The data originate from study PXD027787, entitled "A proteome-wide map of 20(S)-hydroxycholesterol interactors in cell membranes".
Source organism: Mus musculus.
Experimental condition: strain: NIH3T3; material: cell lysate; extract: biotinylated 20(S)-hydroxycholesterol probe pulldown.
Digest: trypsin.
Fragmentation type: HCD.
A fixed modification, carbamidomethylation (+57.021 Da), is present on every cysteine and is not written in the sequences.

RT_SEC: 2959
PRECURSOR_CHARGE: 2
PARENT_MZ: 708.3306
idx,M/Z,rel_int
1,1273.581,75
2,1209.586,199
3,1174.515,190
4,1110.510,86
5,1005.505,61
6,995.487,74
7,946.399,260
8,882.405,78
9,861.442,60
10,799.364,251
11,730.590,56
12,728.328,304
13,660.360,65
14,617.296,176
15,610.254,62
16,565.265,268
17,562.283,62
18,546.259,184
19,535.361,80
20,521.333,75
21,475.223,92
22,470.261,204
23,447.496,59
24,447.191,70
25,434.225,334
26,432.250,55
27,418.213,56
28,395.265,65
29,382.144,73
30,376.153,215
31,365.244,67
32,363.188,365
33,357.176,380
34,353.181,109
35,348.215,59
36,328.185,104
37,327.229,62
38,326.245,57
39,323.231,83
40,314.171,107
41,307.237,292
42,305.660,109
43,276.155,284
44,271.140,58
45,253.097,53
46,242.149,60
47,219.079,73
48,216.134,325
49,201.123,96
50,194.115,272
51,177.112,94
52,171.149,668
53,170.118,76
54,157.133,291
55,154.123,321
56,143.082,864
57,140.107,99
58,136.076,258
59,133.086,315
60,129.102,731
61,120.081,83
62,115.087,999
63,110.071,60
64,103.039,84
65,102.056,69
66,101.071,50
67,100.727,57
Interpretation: (+43.01)-VVDLM(+15.99)AYMASKE
Match confidence: probable, 90%
Close rivals: none
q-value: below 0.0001 | Precursor neutral mass: 1414.647 Da | Residues whose order the peaks leave open: K11-E12
Interpreted peaks: 102.056 (immonium E); 115.087 (a1); 136.076 (immonium Y); 143.082 (b1); 216.134 (internal SK); 219.079 (internal M(+15.99)A); 242.149 (b2); 276.155 (y2); 328.185 (internal VDL); 357.176 (b3); 363.188 (y3); 376.153 (internal DLM(+15.99)); 382.144 (internal M(+15.99)AY); 418.213 (internal MASK); 434.225 (y4); 447.191 (internal DLM(+15.99)A); 470.261 (b4); 475.223 (internal VDLM(+15.99)); 565.265 (y5); 617.296 (b5); 728.328 (y6); 799.364 (y7); 882.405 (y8-CH4SO); 946.399 (y8); 995.487 (y9-CH4SO); 1110.510 (y10-CH4SO); 1174.515 (y10); 1209.586 (y11-CH4SO); 1273.581 (y11)